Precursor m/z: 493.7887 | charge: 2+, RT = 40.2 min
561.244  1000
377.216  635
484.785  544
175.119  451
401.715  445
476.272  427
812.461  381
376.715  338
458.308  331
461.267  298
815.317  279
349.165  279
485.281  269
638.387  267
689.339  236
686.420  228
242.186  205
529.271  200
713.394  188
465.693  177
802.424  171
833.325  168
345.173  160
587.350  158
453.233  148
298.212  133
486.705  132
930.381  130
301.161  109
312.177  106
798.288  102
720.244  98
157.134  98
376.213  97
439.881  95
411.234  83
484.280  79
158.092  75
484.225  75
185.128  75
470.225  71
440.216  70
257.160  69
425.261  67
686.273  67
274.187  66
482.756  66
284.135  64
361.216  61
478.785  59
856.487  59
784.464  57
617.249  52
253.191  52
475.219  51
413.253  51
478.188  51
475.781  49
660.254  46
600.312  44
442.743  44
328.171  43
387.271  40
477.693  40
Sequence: GSRVQ[Deamidated]AIVR (99%)
Modifications: deamidation on Q5
Chemical formula: C41H75N15O13
Mass error: -4.1 ppm
Intensity explained: 31%
Precursor neutral mass: 985.563 Da
Order not shown by the fragments: G1-R3
Fragment assignments:
158.092	y1-NH3
175.119	y1
257.160	y2-NH3
274.187	y2
284.135	b3-NH3
301.161	b3
387.271	y3
413.253	y7-NH3++
458.308	y4
484.785	precursor-H2O++
485.281	precursor-NH3++
529.271	b5
587.350	y5
600.312	b6
686.420	y6
713.394	b7
784.464	a8
812.461	b8

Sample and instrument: Recorded for this sample: organism: acid mine drainage microbial community; material: biofilm; time: time point 0; setting: laboratory bioreactor, 40 °C, aerobic. Proteolytic enzyme: trypsin. Mass spectrometer: LTQ Orbitrap Velos. Fragmentation method: CID.